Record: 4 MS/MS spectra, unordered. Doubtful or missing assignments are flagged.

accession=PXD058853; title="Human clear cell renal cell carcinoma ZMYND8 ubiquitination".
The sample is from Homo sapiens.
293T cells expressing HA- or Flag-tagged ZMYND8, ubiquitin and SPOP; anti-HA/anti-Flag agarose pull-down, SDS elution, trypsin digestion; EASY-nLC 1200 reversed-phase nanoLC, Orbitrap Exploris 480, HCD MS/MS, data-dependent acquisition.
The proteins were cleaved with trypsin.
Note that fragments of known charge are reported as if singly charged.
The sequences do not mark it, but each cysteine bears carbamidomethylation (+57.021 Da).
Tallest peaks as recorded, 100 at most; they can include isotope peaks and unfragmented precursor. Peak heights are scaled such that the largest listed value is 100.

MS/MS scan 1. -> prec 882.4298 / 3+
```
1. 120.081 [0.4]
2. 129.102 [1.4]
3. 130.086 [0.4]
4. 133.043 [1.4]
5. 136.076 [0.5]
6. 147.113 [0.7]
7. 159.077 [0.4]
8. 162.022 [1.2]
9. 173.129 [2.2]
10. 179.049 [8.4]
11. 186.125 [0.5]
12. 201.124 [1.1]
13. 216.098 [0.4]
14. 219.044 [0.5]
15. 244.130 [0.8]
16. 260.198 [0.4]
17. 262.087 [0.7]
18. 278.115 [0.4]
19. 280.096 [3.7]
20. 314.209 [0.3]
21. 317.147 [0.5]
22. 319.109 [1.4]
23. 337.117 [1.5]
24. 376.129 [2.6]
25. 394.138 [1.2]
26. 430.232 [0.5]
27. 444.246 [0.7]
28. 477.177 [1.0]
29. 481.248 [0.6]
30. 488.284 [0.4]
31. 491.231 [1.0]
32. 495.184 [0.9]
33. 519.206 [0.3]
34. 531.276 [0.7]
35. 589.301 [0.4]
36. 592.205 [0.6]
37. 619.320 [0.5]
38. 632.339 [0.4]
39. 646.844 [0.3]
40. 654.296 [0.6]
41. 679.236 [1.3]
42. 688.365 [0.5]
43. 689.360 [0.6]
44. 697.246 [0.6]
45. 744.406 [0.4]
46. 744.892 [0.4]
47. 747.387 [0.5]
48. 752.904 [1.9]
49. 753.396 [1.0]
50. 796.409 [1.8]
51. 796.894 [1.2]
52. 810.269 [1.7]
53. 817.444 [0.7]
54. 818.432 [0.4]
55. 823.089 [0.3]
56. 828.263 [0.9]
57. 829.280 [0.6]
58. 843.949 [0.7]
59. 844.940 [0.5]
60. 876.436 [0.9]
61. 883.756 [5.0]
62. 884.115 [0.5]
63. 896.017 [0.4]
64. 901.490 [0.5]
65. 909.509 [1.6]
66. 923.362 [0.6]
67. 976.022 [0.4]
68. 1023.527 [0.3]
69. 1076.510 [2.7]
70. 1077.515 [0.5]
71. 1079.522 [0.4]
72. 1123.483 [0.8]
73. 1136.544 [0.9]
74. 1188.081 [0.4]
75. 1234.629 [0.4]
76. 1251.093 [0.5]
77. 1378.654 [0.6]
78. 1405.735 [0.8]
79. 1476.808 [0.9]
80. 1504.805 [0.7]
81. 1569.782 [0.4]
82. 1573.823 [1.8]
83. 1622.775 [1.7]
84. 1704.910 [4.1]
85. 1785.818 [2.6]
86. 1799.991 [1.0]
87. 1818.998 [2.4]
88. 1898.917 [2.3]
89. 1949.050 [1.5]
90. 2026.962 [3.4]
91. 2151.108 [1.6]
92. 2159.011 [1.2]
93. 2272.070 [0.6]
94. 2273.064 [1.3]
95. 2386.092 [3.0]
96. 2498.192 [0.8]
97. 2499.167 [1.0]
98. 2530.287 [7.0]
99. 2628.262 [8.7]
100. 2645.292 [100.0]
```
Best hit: TVDKSTGKPTLYNVSLIMSDTGGTC - 0.90
PTMs: only the fixed ones
Bonds covered: 16 of 24
What each peak is:
2645.29	precursor
179.05	y1
1704.91	b16
280.10	y2
376.13	y4-H2O
173.13	a2
752.90	b14^2
1573.82	b15-H2O
796.41	b15^2
810.27	y8-H2O
2151.11	b20
909.51	b17^2
1949.05	b18
337.12	y3
319.11	y3-H2O
133.04	immonium C(cam)
679.24	y7-H2O
394.14	y4
201.12	b2
1799.99	b17-H2O
477.18	y5-H2O
876.44	precursor-H2O^3
1476.81	a14
495.18	y5
1123.48	y11-H2O
1405.74	b13
262.09	y2-H2O
843.95	b16-H2O^2
817.44	b8
1504.81	b14
531.28	b5
444.25	b4
689.36	b7
923.36	y9-H2O
697.25	y7
592.21	y6-H2O
688.37	int PTLYNV
136.08	immonium Y
430.23	int VDKS
317.15	int TGGT
216.10	int TGG
589.30	int PTLYN
314.21	int SLI

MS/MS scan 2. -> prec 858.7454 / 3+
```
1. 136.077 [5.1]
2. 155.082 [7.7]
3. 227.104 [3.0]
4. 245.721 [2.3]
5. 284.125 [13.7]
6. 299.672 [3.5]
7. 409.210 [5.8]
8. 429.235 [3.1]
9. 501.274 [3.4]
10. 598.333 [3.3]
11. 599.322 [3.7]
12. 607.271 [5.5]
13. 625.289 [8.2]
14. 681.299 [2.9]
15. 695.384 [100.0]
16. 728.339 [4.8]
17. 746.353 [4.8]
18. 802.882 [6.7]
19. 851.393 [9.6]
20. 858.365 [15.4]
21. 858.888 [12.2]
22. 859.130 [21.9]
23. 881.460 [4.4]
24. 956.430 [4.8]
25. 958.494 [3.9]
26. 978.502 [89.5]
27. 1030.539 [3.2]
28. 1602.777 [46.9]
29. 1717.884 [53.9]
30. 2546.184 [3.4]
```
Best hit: SLLDTSEPEPPVDSEPGEPPPASAR - 0.90
PTMs: none
Bonds covered: 8 of 24
What each peak is:
695.38	y7
978.50	y10
1602.78	y16
284.13	int EPG
155.08	int PG
409.21	int PPVD
728.34	b7-H2O
746.35	b7
881.46	y9
299.67	y6^2
501.27	y5
598.33	y6
429.24	b4
227.10	int EP

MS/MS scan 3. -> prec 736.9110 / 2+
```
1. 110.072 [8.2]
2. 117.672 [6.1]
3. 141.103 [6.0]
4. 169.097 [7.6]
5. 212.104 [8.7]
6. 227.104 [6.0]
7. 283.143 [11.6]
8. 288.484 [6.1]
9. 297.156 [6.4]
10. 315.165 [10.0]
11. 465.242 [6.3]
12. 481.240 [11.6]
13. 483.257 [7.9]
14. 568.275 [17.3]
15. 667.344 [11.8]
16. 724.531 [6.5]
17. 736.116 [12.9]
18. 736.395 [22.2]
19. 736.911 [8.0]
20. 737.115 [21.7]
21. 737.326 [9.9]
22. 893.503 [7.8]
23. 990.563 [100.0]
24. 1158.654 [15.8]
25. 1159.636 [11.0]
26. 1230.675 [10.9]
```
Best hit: not identified

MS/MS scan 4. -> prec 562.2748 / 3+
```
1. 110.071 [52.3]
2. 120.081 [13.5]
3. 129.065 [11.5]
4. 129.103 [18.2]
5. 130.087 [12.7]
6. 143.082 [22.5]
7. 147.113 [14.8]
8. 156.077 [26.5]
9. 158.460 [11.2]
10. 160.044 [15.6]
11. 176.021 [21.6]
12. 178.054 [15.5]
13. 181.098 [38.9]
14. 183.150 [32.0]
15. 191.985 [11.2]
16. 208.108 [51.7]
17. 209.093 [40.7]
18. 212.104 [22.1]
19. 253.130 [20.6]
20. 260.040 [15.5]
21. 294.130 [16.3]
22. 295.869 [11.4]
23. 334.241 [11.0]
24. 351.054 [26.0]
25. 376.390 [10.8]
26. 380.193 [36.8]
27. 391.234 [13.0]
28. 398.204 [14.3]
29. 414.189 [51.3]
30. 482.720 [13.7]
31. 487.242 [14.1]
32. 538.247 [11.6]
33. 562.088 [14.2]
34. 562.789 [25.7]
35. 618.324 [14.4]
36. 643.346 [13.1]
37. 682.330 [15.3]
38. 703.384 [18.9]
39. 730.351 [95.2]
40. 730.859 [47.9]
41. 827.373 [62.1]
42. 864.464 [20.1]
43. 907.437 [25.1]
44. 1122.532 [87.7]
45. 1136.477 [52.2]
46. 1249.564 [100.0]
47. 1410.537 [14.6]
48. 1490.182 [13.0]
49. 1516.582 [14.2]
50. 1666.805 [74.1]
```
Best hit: QPPLLGDHPAEYGGPH - 0.90
PTMs: none
Bonds covered: 7 of 15
What each peak is:
1249.56	y12
730.35	y14^2
827.37	y8
110.07	immonium H
1136.48	y11
208.11	b2-H2O
414.19	y8^2
730.86	y14^2+i
209.09	b2-NH3
156.08	y1
212.10	int GGP
253.13	y2
703.38	b7-H2O
487.24	y14^3
482.72	y9^2